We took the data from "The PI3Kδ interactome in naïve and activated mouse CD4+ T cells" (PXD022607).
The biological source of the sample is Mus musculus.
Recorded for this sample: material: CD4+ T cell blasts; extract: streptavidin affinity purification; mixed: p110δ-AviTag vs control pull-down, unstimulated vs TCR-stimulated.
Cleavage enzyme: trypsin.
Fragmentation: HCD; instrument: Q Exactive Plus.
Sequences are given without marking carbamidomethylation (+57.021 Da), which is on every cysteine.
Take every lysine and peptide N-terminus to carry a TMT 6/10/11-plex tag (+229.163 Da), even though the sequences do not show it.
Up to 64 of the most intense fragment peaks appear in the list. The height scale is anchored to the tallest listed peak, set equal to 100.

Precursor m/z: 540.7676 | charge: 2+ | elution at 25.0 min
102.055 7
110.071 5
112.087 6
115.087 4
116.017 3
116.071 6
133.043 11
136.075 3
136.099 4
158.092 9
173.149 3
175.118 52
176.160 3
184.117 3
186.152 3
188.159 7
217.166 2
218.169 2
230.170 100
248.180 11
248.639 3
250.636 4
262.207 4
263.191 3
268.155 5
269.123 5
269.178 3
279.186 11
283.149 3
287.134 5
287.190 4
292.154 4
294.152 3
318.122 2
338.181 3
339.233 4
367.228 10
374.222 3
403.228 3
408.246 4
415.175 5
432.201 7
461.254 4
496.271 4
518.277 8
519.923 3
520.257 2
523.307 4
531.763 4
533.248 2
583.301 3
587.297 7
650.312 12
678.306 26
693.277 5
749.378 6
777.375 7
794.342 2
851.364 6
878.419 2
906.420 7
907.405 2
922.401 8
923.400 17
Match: GSSGCVER
Confidence: near certain, 99%
Formula: C39[13C]4H74N13[15N]O16S
Error: -2.4 ppm
Explained intensity: 58%
Bond coverage: 7 of 7
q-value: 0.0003
Species: Mus musculus
Peak identities:
102.055 7 imm(E)
110.071 5 ?
112.087 6 imm(R-NH3)
115.087 4 ?
116.017 3 ?
116.071 6 ?
133.043 11 imm(C(cam))
136.075 3 ?
136.099 4 ?
158.092 9 y1-NH3+
173.149 3 ?
175.118 52 y1+
176.160 3 ?
184.117 3 ?
186.152 3 ?
188.159 7 ?
217.166 2 ?
218.169 2 ?
230.170 100 intact tag
248.180 11 ?
248.639 3 ?
250.636 4 ?
262.207 4 ?
263.191 3 ?
268.155 5 ?
269.123 5 ?
269.178 3 ?
279.186 11 ?
283.149 3 ?
287.134 5 y2-NH3+
287.190 4 b1+
292.154 4 ?
294.152 3 ?
318.122 2 ?
338.181 3 ?
339.233 4 ?
367.228 10 ?
374.222 3 b2+
403.228 3 y3+
408.246 4 ?
415.175 5 ?
432.201 7 ?
461.254 4 b3+
496.271 4 ?
518.277 8 b4+
519.923 3 ?
520.257 2 ?
523.307 4 ?
531.763 4 prec-H2O++
533.248 2 ?
583.301 3 ?
587.297 7 ?
650.312 12 a5+
678.306 26 b5+
693.277 5 ?
749.378 6 a6+
777.375 7 b6+
794.342 2 y7+
851.364 6 ?
878.419 2 a7+
906.420 7 b7+
907.405 2 ?
922.401 8 ?
923.400 17 ?